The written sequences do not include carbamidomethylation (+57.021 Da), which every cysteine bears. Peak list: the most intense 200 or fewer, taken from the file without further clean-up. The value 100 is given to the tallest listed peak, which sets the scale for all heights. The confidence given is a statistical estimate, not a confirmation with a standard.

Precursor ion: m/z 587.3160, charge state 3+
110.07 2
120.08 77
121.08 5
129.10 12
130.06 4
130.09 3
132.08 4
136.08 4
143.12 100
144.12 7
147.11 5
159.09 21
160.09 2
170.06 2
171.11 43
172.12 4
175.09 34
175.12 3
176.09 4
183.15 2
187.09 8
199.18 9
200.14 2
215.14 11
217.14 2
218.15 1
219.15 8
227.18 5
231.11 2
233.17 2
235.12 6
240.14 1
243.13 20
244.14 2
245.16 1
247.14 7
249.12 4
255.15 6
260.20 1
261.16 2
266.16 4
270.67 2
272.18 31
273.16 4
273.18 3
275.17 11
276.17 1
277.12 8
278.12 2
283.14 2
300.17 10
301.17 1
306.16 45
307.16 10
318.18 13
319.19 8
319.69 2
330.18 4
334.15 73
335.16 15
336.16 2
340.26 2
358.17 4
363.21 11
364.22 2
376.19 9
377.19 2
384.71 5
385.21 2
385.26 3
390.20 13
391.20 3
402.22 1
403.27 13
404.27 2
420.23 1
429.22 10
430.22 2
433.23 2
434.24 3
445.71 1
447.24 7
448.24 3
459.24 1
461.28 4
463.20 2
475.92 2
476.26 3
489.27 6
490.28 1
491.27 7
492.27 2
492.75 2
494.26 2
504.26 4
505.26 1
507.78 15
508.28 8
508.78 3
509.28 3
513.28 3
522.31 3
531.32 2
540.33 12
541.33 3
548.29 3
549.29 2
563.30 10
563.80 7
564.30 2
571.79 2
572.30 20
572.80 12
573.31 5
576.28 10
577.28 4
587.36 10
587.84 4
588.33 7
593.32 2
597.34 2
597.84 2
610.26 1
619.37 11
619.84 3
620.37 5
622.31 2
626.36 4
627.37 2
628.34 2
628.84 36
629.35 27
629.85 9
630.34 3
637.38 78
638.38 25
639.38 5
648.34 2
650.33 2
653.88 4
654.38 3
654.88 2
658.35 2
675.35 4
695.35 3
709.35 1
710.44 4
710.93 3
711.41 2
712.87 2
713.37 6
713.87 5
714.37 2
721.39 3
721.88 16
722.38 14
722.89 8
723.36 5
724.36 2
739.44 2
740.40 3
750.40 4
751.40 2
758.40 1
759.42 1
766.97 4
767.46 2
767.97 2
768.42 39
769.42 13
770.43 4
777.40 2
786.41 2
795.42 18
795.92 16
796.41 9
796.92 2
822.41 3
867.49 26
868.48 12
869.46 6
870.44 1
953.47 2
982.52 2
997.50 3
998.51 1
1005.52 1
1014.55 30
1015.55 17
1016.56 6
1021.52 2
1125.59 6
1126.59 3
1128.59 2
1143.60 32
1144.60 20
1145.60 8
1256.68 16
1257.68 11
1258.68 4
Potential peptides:
1. AVFWIEFVMPHKGAK (0.99)
Calculated monoisotopic mass: 1758.9280 Da | Bond coverage: 13 of 14 | Residues whose order the peaks leave open: A1-V2
Identified fragments: 147.11 (y1); 218.15 (y2); 275.17 (y3); 403.27 (y4); 540.33 (y5); 270.67 (y5²⁺); 637.38 (y6); 319.19 (y6²⁺); 768.42 (y7); 384.71 (y7²⁺); 867.49 (y8); 1014.55 (y9); 507.78 (y9²⁺); 1143.60 (y10); 572.30 (y10²⁺); 1256.68 (y11); 628.84 (y11²⁺); 721.88 (y12²⁺); 795.42 (y13²⁺); 171.11 (b2); 318.18 (b3); 504.26 (b4); 129.10 (y1-H2O); 130.09 (y1-NH3); 1125.59 (y10-H2O); 563.30 (y10-H2O²⁺); 619.84 (y11-H2O²⁺); 712.87 (y12-H2O²⁺); 713.37 (y12-NH3²⁺); 786.41 (y13-H2O²⁺); 300.17 (b3-H2O); 143.12 (a2); 476.26 (a4); 215.14 (int. IE-CO); 219.15 (int. VF-CO); 235.12 (int. PH); 243.13 (int. IE); 247.14 (int. VF); 249.12 (int. EF-CO); 266.16 (int. HK); 277.12 (int. EF); 306.16 (int. FW-CO); 334.15 (int. FW); 358.17 (int. EFV-H2O); 363.21 (int. PHK); 376.19 (int. EFV); 390.20 (int. IEF); 420.23 (int. PHKG); 429.22 (int. WIE); 433.23 (int. VFW); 447.24 (int. FWI); 489.27 (int. IEFV); 491.27 (int. PHKGA); 494.26 (int. MPHK); 576.28 (int. FWIE); 110.07 (Imm-H); 120.08 (Imm-F); 159.09 (Imm-W); 121.08 (Imm-F M+1); 144.12 (a2 M+1); 160.09 (Imm-W M+1); 172.12 (b2 M+1); 244.14 (int. IE M+1); 276.17 (y3 M+1); 278.12 (int. EF M+1); 301.17 (b3-H2O M+1); 307.16 (int. FW-CO M+1); 319.69 (y6²⁺ M+1); 335.16 (int. FW M+1); 336.16 (int. FW M+2); 364.22 (int. PHK M+1); 377.19 (int. EFV M+1); 385.21 (y7²⁺ M+1); 391.20 (int. IEF M+1); 404.27 (y4 M+1); 430.22 (int. WIE M+1); 448.24 (int. FWI M+1); 490.28 (int. IEFV M+1); 492.27 (int. PHKGA M+1); 505.26 (b4 M+1); 508.28 (y9²⁺ M+1); 508.78 (y9²⁺ M+2); 541.33 (y5 M+1); 563.80 (y10-H2O²⁺ M+1); 564.30 (y10-H2O²⁺ M+2); 572.80 (y10²⁺ M+1); 573.31 (y10²⁺ M+2); 577.28 (int. FWIE M+1); 629.35 (y11²⁺ M+1); 629.85 (y11²⁺ M+2); 638.38 (y6 M+1); 639.38 (y6 M+2); 713.87 (y12-NH3²⁺ M+1); 714.37 (y12-NH3²⁺ M+2); 722.38 (y12²⁺ M+1); 722.89 (y12²⁺ M+2); 769.42 (y7 M+1); 770.43 (y7 M+2); 795.92 (y13²⁺ M+1); 796.41 (y13²⁺ M+2); 796.92 (y13²⁺ M+3); 868.48 (y8 M+1); 1015.55 (y9 M+1); 1016.56 (y9 M+2); 1126.59 (y10-H2O M+1); 1144.60 (y10 M+1); 1145.60 (y10 M+2); 1257.68 (y11 M+1); 1258.68 (y11 M+2)

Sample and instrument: Sample details: run type: standard. Method used for fragmentation: HCD. Material: synthetic peptides.